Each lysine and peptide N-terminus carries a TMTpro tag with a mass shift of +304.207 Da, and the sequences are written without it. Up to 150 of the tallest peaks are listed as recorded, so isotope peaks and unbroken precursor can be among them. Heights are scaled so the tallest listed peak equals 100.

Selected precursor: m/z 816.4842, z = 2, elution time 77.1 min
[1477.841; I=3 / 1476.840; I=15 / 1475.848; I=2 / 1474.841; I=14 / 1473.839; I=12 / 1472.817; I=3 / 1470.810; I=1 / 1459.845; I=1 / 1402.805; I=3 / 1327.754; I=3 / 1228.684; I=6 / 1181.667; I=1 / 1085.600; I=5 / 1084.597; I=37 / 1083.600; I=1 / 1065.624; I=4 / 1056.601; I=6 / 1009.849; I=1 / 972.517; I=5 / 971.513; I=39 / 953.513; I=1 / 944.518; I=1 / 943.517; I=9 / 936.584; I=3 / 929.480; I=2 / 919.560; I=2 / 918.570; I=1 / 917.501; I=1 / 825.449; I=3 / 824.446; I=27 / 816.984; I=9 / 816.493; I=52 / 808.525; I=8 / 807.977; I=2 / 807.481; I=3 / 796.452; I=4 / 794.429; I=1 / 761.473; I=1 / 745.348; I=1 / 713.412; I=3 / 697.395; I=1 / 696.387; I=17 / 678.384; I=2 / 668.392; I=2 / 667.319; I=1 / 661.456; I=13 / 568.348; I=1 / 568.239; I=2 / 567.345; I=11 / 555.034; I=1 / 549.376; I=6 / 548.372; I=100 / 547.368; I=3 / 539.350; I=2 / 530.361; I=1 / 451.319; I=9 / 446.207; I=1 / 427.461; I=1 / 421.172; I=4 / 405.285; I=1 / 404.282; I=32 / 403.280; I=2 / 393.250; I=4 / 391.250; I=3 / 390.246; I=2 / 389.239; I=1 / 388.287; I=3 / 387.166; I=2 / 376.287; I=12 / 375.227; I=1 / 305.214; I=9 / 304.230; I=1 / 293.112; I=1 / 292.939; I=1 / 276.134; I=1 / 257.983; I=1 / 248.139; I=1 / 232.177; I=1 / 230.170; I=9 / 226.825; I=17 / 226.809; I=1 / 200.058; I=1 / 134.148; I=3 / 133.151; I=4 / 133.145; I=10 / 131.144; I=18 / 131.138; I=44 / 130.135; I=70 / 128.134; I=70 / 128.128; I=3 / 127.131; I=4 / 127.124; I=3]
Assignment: VYEQFLPK
Confidence in the match: high, 99%
Molecular formula: C66[13C]14H124N12[15N]4O19
Calculated monoisotopic mass: 1630.9580 Da
Share of listed intensity explained: 76%
Bond coverage: 7 of 7
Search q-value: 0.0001
Measured neutral mass: 1630.954 Da
Labelled peaks: 127.124 tag reporter, 127.131 tag reporter, 128.128 tag reporter, 128.134 tag reporter, 130.135 tag reporter, 131.138 tag reporter, 131.144 tag reporter, 133.145 tag reporter, 133.151 tag reporter, 134.148 tag reporter, 248.139 QF-28 internal, 276.134 QF internal, 293.112 YE internal, 305.214 whole tag, 376.287 a1, 404.282 b1, 405.285 b1 iso1, 421.172 YEQ internal, 451.319 y1, 530.361 y2-18, 539.350 a2, 548.372 y2, 549.376 y2 iso1, 567.345 b2, 568.239 YEQF internal, 568.348 b2 iso1, 661.456 y3, 668.392 a3, 696.387 b3, 697.395 b3 iso1, 796.452 a4, 807.481 parent-18(2+), 807.977 parent-18(2+) iso1, 808.525 y4, 824.446 b4, 825.449 b4 iso1, 919.560 y5-17, 936.584 y5, 943.517 a5, 944.518 a5 iso1, 971.513 b5, 972.517 b5 iso1, 1056.601 a6, 1065.624 y6, 1084.597 b6, 1085.600 b6 iso1, 1228.684 y7

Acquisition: Protease for the digest: trypsin. Note that the instrument was Orbitrap Fusion Lumos.